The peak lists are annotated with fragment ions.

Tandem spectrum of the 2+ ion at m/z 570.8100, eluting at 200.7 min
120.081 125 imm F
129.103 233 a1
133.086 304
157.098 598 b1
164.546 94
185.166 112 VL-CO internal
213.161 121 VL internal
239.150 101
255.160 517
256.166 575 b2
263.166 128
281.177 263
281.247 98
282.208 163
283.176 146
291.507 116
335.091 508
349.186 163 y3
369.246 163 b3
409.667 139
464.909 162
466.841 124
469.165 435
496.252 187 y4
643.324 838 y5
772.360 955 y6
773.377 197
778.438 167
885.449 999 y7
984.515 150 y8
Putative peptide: (carb)-LVLEFFSSR [almost certain]
Modified residues: carbamylation on the N-terminus
Precursor mass error: +7.0 ppm
Matched intensity: 59%
Backbone bonds with an ion: 6 of 8
Source protein: Anaphase-promoting complex subunit 1 (ANAPC1, Q9H1A4)
Location: 1816-1824
Order not fixed by the main ion series: S7-R9

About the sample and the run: Species of origin: Homo sapiens. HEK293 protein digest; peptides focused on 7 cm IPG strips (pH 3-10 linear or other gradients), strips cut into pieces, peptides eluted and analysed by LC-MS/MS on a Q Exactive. Experimental condition: run type: fraction series; strain: HEK293; material: cells; dose: 250 µg peptide; fraction: 01. Digested with trypsin. The data were collected using HCD fragmentation.